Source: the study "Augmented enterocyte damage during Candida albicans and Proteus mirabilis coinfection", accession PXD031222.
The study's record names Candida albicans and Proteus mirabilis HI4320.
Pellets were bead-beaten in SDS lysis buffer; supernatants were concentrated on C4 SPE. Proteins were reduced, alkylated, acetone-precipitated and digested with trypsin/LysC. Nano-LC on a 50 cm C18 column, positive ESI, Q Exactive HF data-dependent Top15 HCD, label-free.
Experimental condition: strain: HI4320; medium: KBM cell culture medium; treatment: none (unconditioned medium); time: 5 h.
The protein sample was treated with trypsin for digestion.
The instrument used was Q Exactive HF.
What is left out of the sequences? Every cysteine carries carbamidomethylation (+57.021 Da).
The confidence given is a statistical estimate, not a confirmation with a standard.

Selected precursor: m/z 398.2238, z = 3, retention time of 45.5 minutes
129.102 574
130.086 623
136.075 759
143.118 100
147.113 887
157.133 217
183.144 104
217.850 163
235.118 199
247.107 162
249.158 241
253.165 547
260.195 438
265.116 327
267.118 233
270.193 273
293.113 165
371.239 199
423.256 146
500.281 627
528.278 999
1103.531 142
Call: LREELEYLK (0.99)
PTMs: none
Formula: C54H89N13O17
Monoisotopic mass: 1191.6499 Da
Error: -0.3 ppm
Intensity explained: 81%
Cleavages seen: 5 of 8
Source protein: Transcription elongation factor GreA (greA, B4F2B0)
Protein's organism: Proteus mirabilis
Measured neutral mass: 1191.650 Da
Stretches of unproven order: L1-R2, L5-E6
Peak annotations: 147.113 = y1; 260.195 = y2; 423.256 = y3; 270.193 = b2; 528.278 = b4; 129.102 = y1-H2O; 130.086 = y1-NH3; 253.165 = b2-NH3; 371.239 = a3; 500.281 = a4; 265.116 = EY-CO internal; 293.113 = EY internal; 136.075 = immonium Y